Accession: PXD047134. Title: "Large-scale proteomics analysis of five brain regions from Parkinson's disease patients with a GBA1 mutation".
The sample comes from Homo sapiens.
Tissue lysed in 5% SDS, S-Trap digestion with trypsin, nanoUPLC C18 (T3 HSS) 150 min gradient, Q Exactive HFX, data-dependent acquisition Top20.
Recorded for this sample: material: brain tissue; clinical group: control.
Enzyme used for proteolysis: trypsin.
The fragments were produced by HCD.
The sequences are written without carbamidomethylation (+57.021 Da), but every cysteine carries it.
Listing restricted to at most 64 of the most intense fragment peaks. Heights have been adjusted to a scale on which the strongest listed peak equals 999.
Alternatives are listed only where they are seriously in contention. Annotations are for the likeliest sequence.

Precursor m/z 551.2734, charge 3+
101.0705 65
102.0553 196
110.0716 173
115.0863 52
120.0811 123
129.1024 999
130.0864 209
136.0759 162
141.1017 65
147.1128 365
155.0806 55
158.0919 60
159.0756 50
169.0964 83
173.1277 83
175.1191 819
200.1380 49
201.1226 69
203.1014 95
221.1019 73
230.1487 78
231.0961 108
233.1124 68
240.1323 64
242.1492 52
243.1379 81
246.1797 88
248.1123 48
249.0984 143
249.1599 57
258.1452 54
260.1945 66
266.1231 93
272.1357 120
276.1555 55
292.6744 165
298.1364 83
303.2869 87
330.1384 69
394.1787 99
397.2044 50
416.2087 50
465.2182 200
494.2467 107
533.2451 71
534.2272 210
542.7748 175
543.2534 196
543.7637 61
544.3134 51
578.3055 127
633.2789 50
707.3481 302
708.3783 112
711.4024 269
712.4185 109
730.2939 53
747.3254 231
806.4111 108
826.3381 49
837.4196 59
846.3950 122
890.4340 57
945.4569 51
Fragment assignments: y1-H2O 129.1024; y1 147.1128; b6 707.3481; y6 747.3254; y1-NH3 130.0864; b4 465.2182; immonium E 102.0553; immonium H 110.0716; b2-NH3 249.0984; b5 578.3055; y7 846.3950; b7 806.4111; b3 394.1787; y3++ 203.1014; b2 266.1231; b4++ 233.1124; immonium Q 101.0705; y2 276.1555; y2-H2O 258.1452; y6-NH3 730.2939; y8 945.4569; y5 633.2789; b2-H2O 248.1123
Hits:
* HQQALEVVNNNEEK (0.99)
Molecular formula: C68H110N22O26 | Monoisotopic mass: 1650.7962 Da | Share of listed intensity explained: 47% | Backbone bonds with an ion: 11 of 13 | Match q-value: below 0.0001 | Species: Homo sapiens | Precursor neutral mass: 1650.798 Da | Order not shown by the fragments: H1-Q2